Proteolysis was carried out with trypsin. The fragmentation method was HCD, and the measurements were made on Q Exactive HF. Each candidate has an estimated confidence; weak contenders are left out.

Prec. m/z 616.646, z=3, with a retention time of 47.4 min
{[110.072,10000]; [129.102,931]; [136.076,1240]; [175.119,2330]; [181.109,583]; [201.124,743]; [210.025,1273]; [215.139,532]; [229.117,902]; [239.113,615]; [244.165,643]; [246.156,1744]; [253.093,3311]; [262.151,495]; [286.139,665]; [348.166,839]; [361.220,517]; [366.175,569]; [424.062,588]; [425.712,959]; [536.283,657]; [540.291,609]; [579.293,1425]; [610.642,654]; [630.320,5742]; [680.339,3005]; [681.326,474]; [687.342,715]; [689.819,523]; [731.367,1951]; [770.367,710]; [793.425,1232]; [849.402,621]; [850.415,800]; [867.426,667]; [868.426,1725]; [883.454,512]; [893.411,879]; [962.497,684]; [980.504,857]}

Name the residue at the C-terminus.
It is arginine (R).

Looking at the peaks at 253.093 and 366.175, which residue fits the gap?
Taking the difference yields 113.082, in agreement with leucine or isoleucine (L/I), residue mass 113.084.

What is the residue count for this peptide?
Residues: 17.

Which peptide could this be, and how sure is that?
HDLGLTETLHTPAGTER
Conf.: 0.99

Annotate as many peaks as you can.
Imm-H 110.072; y1 175.119; DL-CO internal 201.124; LT internal 215.139; DL internal 229.117; HT internal 239.113; b2 253.093; DLG internal 286.139; b3-H2O 348.166; b3 366.175; y8-H2O++ 425.712; b5 536.283; prec-H2O+++ 610.642; y6 630.320; y7 731.367; b8-H2O 849.402; y8-H2O 850.415; b8 867.426; y8 868.426; b9-H2O 962.497; b9 980.504

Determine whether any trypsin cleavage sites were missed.
Count: 0.

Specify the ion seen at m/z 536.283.
m/z 536.283 is assigned as b5, that is, the first 5 residues (HDLGL), charge 1+.

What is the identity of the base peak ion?
The m/z 110.072 peak is Imm-H, meaning the immonium ion of histidine.

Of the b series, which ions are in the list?
b2, b3, b5, b8 and b9.